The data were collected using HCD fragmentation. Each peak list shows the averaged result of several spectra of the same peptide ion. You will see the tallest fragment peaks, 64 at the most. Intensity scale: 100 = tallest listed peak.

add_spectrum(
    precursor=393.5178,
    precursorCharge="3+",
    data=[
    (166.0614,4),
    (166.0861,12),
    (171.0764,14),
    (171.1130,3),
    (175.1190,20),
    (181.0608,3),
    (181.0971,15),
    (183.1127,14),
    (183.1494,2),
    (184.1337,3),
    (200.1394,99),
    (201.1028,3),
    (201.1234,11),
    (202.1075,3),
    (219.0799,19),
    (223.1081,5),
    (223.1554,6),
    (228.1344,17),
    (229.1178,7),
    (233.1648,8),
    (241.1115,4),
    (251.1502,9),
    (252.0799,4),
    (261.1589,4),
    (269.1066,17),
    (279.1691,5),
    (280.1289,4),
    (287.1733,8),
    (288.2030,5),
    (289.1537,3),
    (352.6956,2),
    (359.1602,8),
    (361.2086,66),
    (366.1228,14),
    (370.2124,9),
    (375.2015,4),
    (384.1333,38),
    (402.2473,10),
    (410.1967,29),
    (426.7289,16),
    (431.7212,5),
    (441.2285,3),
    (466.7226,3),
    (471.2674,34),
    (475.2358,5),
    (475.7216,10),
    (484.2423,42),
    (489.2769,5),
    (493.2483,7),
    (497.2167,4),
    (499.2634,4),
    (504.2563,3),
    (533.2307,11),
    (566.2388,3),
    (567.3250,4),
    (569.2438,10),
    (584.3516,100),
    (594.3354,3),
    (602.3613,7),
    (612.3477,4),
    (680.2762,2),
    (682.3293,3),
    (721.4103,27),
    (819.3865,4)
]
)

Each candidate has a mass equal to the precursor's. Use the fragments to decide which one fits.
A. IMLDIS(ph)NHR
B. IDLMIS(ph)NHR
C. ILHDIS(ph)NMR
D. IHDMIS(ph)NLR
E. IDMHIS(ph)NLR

Choose E, IDMHIS(ph)NLR. A count of matched b and y ions gives 2 for A, 4 for B, 2 for C, 8 for D and 11 for E.

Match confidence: almost certain
Fragment ions: y1 (175.1190); y2 (288.2030); y3 (402.2473); y4 (569.2438); y5 (682.3293); y6 (819.3865); y6++ (410.1967); y7++ (475.7216); y8++ (533.2307); b2 (229.1178); b4 (497.2167); y4-H3PO4 (471.2674); y5-H3PO4 (584.3516); y6-H3PO4 (721.4103); y6-H3PO4++ (361.2086); y7-H3PO4++ (426.7289); y8-H3PO4++ (484.2423); a2 (201.1234); internal NL-CO (200.1394); internal HI-CO (223.1554); internal NL (228.1344); internal MH-CO (241.1115); internal HI (251.1502); internal MH (269.1066); internal DMH (384.1333)